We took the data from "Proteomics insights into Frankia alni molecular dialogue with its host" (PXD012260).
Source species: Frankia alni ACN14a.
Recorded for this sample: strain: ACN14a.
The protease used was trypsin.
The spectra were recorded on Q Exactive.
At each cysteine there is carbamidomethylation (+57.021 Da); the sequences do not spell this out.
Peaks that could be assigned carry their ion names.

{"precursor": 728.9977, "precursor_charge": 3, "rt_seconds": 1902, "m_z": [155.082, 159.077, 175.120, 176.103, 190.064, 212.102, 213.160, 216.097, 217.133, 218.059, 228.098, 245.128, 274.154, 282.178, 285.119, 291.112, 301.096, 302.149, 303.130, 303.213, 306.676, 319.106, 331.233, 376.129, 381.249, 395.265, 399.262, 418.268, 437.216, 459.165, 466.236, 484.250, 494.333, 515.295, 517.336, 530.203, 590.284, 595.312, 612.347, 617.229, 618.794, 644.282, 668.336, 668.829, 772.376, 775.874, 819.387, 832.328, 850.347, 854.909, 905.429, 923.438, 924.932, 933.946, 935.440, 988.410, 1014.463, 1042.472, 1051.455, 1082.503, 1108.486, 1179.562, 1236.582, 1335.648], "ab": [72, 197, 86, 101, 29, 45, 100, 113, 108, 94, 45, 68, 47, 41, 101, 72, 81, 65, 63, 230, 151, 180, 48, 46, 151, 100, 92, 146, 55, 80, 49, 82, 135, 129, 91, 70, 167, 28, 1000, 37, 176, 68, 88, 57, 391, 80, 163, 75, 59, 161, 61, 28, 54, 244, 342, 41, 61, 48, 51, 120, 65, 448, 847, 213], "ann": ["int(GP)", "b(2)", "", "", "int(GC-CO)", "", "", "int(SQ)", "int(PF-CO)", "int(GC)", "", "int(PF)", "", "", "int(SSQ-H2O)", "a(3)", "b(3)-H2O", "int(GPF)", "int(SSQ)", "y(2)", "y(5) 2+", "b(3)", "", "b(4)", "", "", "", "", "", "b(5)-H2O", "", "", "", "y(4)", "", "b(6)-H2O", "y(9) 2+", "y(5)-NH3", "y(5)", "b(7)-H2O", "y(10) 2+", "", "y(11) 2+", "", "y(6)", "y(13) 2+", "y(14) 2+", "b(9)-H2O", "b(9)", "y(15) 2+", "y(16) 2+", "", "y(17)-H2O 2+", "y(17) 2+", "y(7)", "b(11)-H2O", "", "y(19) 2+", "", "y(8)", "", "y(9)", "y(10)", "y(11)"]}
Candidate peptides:
- TGCGTASSQVGPFYCPPDRK (0.99)
Modified residues: only the fixed ones
Molecular formula: C92H141N27O31S2
Precursor error: -0.7 ppm
Bonds covered: 16 of 19
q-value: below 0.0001
Protein match: Metalloprotease (FRAAL5601, Q0RE77)
Position in protein: 129-148